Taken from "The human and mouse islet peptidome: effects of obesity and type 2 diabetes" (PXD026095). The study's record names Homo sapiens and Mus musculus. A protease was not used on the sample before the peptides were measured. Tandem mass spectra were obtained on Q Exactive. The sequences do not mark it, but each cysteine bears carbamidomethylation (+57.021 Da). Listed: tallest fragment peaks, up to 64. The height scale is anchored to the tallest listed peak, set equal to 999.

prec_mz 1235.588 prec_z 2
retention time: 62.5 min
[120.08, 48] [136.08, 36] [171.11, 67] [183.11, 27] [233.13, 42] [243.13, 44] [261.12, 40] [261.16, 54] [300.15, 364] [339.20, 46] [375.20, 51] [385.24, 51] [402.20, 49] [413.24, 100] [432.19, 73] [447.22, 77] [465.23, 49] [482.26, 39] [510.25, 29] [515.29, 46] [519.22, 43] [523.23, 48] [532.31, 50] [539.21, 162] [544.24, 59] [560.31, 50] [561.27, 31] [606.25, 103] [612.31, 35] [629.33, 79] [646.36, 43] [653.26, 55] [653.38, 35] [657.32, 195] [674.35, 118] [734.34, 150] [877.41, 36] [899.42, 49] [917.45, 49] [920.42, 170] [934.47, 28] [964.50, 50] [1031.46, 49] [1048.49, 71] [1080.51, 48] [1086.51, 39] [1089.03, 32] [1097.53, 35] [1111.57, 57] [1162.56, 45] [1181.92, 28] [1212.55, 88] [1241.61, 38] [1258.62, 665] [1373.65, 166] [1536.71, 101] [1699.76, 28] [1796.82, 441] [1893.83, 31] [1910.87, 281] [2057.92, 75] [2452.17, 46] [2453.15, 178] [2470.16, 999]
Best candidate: LGELFNPYYDPLQWKSSHFE
Match probability: 0.99
Other possibilities: none in contention
PTMs: none
Monoisotopic mass: 2469.1641 Da
Matched intensity: 82%
Bonds covered: 15 of 19
Protein: Secretogranin-1 (CHGB, P05060)
Protein positions: 518-537
Protein's organism: Homo sapiens
Neutral mass: 2469.161 Da
Residues the ladder does not order: L1-G2, P11-L12, H18-E20
Peak labels: y3 +HFE 432.19 | y4 +S 519.22 | y5 +S 606.25 | y6 +K 734.34 | y7 +W 920.42 | y8 +Q 1048.49 | y10 +PL 1258.62 | y11 +D 1373.65 | y12 +Y 1536.71 | y13 +Y 1699.76 | y14 +P 1796.82 | y15 +N 1910.87 | y16 +F 2057.92 | b2 +LG 171.11 | b3 +E 300.15 | b4 +L 413.24 | b5 +F 560.31 | b6 +N 674.35 | b8 +PY 934.47 | b9 +Y 1097.53 | b10 +D 1212.55 | y8-NH3 1031.46 | y15-NH3 1893.83 | b6-NH3 657.32 | b9-NH3 1080.51 | a4 385.24 | a5 532.31 | a6 646.36 | parent 2470.16 | int. PY-CO 233.13 | int. EL 243.13 | int. PY 261.12 | int. LF 261.16 | int. PLQ 339.20 | int. LFN 375.20 | int. GELF 447.22 | int. PYYD 539.21 | int. PLQWK 653.38 | imm F 120.08 | imm Y 136.08